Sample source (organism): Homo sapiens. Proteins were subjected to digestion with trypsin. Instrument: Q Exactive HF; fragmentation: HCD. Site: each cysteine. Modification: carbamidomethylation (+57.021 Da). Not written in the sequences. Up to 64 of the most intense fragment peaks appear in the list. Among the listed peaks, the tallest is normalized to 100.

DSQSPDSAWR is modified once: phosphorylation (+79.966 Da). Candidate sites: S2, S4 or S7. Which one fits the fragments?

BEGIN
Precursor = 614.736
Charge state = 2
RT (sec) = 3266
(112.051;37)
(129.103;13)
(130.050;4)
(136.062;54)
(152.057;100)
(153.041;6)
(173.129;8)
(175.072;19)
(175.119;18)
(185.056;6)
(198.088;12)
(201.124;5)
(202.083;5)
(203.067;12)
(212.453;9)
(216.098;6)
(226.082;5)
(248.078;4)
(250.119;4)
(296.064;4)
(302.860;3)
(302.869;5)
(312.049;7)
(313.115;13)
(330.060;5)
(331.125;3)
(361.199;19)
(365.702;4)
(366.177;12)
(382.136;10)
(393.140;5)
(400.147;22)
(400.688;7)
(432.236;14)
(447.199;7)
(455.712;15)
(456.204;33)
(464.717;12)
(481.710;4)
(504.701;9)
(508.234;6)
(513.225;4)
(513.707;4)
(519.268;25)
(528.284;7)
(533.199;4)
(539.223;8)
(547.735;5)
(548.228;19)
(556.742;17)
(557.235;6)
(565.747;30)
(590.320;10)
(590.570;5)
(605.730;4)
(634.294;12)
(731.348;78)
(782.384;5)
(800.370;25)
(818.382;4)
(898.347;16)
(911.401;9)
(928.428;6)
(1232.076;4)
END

DSQS[Phospho]PDSAWR, with S4 as the site. When tested against b2 at 203.067, y8++ at 513.707 and y7 at 898.347, the placement at S4 holds and the placement at S2 does not. A modification at S4 accounts for y4 at 519.268, y5 at 634.294 and y6 at 731.348, whereas one at S7 does not.

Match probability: 99%
Interpreted peaks: 175.072 a2 | 175.119 y1 | 185.056 b2-H2O | 198.088 int(SQ-H2O) | 203.067 b2 | 216.098 int(SQ) | 296.064 int(QS[Phospho]) | 313.115 b3-H2O | 331.125 b3 | 361.199 y2 | 366.177 y6++ | 400.147 b4-H3PO4 | 400.688 y7-H3PO4++ | 432.236 y3 | 464.717 y8-H3PO4++ | 504.701 y8-H2O++ | 508.234 y9-H3PO4++ | 513.707 y8++ | 519.268 y4 | 557.235 int(PDSAW) | 565.747 prec-H3PO4++ | 605.730 prec-H2O++ | 634.294 y5 | 731.348 y6 | 800.370 y7-H3PO4 | 898.347 y7 | 928.428 y8-H3PO4